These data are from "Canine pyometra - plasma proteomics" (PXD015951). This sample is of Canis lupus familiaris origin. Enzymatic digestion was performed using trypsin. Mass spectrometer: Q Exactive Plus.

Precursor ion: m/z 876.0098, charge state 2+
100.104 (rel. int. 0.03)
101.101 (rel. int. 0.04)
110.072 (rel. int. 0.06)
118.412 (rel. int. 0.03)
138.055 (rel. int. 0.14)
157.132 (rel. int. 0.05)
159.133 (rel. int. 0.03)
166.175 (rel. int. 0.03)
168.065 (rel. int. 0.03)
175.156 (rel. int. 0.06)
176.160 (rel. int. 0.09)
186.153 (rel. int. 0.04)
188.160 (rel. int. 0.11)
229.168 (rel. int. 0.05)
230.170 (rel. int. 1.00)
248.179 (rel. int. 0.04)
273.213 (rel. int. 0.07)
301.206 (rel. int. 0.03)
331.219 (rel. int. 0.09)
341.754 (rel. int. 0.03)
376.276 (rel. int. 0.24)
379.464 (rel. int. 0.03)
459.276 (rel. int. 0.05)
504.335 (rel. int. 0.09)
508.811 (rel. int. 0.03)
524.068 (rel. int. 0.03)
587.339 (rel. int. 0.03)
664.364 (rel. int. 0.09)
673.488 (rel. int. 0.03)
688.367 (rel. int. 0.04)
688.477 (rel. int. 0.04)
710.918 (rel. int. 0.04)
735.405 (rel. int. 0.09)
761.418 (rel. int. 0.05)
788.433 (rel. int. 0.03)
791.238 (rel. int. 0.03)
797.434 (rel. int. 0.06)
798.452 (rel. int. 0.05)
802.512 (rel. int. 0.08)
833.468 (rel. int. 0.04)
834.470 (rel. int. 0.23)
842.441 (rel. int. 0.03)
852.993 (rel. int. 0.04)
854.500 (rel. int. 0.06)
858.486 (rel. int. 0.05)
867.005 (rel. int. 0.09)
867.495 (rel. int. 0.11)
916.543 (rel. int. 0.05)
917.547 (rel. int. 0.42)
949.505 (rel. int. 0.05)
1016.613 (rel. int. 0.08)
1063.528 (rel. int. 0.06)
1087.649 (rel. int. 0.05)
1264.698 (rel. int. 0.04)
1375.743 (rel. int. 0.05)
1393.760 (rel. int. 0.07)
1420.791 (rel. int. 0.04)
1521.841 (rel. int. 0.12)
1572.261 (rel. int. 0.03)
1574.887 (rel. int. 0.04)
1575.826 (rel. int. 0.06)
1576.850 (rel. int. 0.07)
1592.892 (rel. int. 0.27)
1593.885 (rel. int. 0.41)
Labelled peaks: {"tag ion": 230.170, "b1": 331.219, "y1": 376.276, "b4++": 459.276, "y2": 504.335, "b5++": 508.811, "internal K(+229.16)ND": 587.339, "y3": 664.364, "b8++": 688.367, "b2": 688.477, "y4": 735.405, "b3": 802.512, "y5": 834.470, "prec-H2O++": 867.005, "prec-NH3++": 867.495, "b4": 917.547, "y6": 949.505, "b5": 1016.613, "y7": 1063.528, "b6": 1087.649, "b8": 1375.743, "y8": 1420.791}
Likeliest peptide: (+229.16)-TK(+229.16)NDVAC(+57.02)QK(+229.16)
Reliability: secure
Precursor error: +2.0 ppm
Share of listed intensity explained: 53%
Bond coverage: 8 of 8
Observed mass: 1750.005 Da
Order taken from the database: none